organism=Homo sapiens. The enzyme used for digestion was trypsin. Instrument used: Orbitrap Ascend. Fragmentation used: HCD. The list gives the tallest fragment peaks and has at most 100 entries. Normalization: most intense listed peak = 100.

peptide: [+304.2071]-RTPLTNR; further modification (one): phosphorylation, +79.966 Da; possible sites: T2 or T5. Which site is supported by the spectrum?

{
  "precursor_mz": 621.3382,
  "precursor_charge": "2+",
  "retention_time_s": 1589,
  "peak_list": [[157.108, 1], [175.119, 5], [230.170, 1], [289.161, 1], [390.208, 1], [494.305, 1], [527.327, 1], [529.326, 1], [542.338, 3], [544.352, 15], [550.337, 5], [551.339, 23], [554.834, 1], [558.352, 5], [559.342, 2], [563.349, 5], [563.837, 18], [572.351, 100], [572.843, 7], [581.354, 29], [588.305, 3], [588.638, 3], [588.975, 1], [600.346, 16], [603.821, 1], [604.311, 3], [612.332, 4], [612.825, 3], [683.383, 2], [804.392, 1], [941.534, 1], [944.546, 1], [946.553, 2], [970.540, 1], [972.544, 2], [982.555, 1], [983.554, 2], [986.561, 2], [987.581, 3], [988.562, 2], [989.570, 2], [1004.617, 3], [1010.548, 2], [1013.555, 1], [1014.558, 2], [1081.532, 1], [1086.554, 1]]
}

The modification is on T2: [+304.2071]-RT[+79.9663]PLTNR. The assignment to T2 agrees with y(3)+ at 390.208 and y(5)+ at 600.346, while the assignment to T5 does not.

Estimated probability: 0.99
Annotation: 157.108 y(1)-H2O+, 175.119 y(1)+, 289.161 y(2)+, 390.208 y(3)+, 544.352 b(2)-H3PO4+, 572.351 precursor-H3PO4++, 600.346 y(5)+, 612.332 precursor-H2O++, 612.825 precursor-NH3++, 683.383 y(6)-H3PO4+